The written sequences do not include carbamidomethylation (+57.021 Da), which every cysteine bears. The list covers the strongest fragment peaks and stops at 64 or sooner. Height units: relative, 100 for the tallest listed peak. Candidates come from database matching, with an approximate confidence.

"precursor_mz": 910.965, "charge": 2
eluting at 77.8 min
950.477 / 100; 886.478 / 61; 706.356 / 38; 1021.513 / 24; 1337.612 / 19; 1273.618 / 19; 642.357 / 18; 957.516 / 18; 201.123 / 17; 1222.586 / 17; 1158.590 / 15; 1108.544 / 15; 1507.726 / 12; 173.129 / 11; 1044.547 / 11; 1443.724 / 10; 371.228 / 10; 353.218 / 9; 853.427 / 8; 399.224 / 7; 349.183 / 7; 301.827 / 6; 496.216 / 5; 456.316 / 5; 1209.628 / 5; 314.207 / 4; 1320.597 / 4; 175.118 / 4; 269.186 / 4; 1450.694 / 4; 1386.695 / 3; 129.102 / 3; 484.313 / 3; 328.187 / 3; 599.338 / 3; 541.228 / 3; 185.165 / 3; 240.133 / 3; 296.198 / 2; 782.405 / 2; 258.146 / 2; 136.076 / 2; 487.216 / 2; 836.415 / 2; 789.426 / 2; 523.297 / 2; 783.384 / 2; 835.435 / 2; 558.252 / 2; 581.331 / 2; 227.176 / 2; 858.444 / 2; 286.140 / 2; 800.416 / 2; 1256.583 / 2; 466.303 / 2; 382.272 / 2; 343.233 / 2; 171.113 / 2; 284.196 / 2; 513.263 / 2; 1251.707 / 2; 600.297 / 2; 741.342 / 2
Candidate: SLLGLDNSAPFPLM[Oxidation]SSR, secure
Formula: C79H129N21O26S
Share of listed intensity explained: 90%
Source protein: Zn(2)-C6 fungal-type domain-containing protein (SMACR_02020, A0A8S8ZYH2)
Neutral mass: 1819.915 Da
Residues the ladder does not order: S1-L2, P12-L13
Labelled peaks: 950.477 (y8), 886.478 (y8-CH4SO), 706.356 (y6), 1021.513 (y9), 1337.612 (y12), 1273.618 (y12-CH4SO), 642.357 (y6-CH4SO), 957.516 (y9-CH4SO), 201.123 (b2), 1222.586 (y11), 1158.590 (y11-CH4SO), 1108.544 (y10), 1507.726 (y14), 173.129 (a2), 1044.547 (y10-CH4SO), 1443.724 (y14-CH4SO), 371.228 (b4), 353.218 (b4-H2O), 853.427 (y7), 399.224 (int LGLD), 349.183 (y3), 496.216 (y4), 456.316 (a5), 314.207 (b3), 1320.597 (y12-NH3), 175.118 (y1), 1450.694 (y13), 1386.695 (y13-CH4SO), 484.313 (b5), 599.338 (b6), 296.198 (b3-H2O), 782.405 (b8-H2O), 789.426 (y7-CH4SO), 783.384 (b8-NH3), 581.331 (b6-H2O), 227.176 (int LL), 858.444 (y16-H2O^2+), 286.140 (int GLD), 800.416 (b8), 466.303 (b5-H2O), 343.233 (a4), 171.113 (int LG), 284.196 (int LLG)

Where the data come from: Material from Sordaria macrospora was analysed. Sample conditions: strain: R19027 (wild type); genotype: wild type; genome: PRJNA391581; material: mycelium; time: 7 days; medium: BMM liquid medium; method: trypsin digestion, pH 8. Proteins were subjected to digestion with trypsin.